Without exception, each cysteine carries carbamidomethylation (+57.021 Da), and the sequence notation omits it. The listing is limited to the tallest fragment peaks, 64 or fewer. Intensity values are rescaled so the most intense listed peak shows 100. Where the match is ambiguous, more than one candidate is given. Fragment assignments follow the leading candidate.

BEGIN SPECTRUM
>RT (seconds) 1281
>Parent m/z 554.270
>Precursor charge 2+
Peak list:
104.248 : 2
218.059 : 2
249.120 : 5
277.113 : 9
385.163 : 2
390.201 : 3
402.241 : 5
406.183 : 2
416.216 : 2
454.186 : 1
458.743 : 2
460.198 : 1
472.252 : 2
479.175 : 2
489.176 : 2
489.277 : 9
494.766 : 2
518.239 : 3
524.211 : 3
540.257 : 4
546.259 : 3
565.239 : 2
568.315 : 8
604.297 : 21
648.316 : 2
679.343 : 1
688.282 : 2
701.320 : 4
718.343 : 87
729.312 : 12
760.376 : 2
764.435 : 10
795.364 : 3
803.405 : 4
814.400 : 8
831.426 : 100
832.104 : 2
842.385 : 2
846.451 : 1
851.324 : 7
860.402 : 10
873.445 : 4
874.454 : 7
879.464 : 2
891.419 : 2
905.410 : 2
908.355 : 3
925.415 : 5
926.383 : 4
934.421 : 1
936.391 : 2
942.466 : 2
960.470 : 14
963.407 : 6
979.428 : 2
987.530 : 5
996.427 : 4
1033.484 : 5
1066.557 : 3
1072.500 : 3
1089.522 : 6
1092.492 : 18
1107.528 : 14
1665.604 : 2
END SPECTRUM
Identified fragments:
402.241 → y3 +INR
489.277 → y4 +S
604.297 → y5 +D
718.343 → y6 +N
831.426 → y7 +I
416.216 → y7²⁺
960.470 → y8 +E
277.113 → b2 +FE
390.201 → b3 +I
472.252 → y4-NH3
701.320 → y6-NH3
814.400 → y7-NH3
942.466 → y8-H2O
688.282 → b6-H2O
249.120 → a2
1107.528 → p
Call: FEINDSINR
Match confidence: very strong
Molecular formula: C47H74N14O17; Monoisotopic mass: 1106.5356 Da; Bond coverage: 6 of 8; Protein's organism: Periconia digitata; Measured neutral mass: 1106.525 Da; Stretches of unproven order: I7-R9

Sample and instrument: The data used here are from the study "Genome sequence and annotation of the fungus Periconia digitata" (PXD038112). Source organism: Periconia digitata. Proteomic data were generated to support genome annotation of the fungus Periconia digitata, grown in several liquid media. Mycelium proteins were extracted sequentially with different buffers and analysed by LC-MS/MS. Conditions of this sample: strain: Y3 (CNCM I-4278); material: mycelium. Enzyme used for proteolysis: trypsin. Data were collected on timsTOF Pro.